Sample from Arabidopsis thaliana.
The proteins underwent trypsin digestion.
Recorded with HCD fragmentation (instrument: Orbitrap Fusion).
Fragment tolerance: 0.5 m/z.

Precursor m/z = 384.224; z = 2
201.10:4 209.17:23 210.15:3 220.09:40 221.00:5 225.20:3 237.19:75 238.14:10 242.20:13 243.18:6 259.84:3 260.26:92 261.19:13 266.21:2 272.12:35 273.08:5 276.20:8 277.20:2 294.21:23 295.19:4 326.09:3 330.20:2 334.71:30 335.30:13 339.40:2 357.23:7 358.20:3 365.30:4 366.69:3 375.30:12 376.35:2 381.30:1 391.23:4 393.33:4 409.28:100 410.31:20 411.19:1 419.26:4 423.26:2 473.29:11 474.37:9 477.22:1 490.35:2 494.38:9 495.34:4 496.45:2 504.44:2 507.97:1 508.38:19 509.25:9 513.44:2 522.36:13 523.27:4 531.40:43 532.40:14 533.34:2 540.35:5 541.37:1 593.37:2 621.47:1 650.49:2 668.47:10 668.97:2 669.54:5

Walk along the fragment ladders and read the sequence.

A neutral mass of 766.433 Da follows from the precursor at m/z 384.224 with charge 2+.

y series, C-terminal residue first, counted from water plus a proton (19.018):
y2 260.26: +241.24 = a gap (could be K/Q + L/I, in either order)
y4 474.37: +214.11 = a gap (could be D + V, or L/I + T, in either order)
y5 531.40: +57.03 = G
y6 668.47: +137.07 = H
Final y -> MH+: 98.97 = V

Reading the b ions from the N-terminus, with a proton (1.007) as the start:
b2 237.19: +236.18 = a gap (could be H + V, in either order)
b3 294.21: +57.02 = G
b4 393.33: +99.12 = V
b5 508.38: +115.05 = D
Remaining mass between the last b ion and MH+ - H2O: 241.05 = a gap (could be K/Q + L/I, in either order)

The steps fix VHGVD[gap 241.24], where a mass stands for residues that they leave open.

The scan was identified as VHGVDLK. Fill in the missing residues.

LK weighs 241.179, for the gap of 241.24.
The peptide's calculated mass is 766.434 Da.

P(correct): 0.99
Matched peaks:
209.17 a2
237.19 b2
242.20 y2-H2O
260.26 y2
276.20 b3-H2O
294.21 b3
334.71 y6^2
357.23 y3-H2O
365.30 a4
393.33 b4
474.37 y4
508.38 b5
531.40 y5
532.40 y5 M+1
593.37 a6
650.49 y6-H2O
668.47 y6